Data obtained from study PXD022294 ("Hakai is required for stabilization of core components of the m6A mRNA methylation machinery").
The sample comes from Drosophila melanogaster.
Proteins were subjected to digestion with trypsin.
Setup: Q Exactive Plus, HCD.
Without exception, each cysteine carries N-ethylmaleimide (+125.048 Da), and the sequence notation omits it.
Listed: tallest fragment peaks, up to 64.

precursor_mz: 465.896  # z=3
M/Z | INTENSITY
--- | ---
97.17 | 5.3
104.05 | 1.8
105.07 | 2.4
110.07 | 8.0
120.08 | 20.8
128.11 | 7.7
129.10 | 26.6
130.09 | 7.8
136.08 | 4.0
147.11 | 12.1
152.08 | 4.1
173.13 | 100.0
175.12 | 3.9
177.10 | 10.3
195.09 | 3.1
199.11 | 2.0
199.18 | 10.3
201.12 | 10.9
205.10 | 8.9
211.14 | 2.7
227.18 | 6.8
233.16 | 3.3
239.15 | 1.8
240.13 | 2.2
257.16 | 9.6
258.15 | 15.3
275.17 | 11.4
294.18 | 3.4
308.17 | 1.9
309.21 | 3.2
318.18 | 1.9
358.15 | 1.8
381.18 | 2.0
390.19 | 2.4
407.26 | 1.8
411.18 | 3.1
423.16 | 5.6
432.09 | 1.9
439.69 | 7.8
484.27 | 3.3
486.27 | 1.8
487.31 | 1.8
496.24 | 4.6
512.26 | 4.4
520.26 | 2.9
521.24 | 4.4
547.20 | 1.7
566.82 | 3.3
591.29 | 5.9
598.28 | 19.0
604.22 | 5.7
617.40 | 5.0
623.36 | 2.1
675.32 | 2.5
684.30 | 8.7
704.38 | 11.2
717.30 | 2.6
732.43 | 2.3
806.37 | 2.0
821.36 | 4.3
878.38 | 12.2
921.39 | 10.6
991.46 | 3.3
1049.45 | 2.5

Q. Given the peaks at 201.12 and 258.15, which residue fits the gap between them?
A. Between the peaks lies a gap of 57.03, matching glycine (G), for which the residue mass is 57.02.

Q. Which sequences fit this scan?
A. SIGFIGHYMDQK - 0.99

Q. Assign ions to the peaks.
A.
104.05	immonium M
110.07	immonium H
120.08	immonium F
129.10	y1-H2O
130.09	y1-NH3
136.08	immonium Y
147.11	y1
173.13	a2
177.10	internal GF-CO
195.09	internal GH
201.12	b2
205.10	internal GF
240.13	b3-H2O
257.16	y2-H2O
258.15	b3
275.17	y2
308.17	internal IGH
318.18	internal IGF
358.15	internal GHY
411.18	y6²⁺
439.69	y7²⁺
496.24	y8²⁺
521.24	y4
547.20	internal HYMD
598.28	y10²⁺
684.30	y5
821.36	y6
878.38	y7
991.46	y8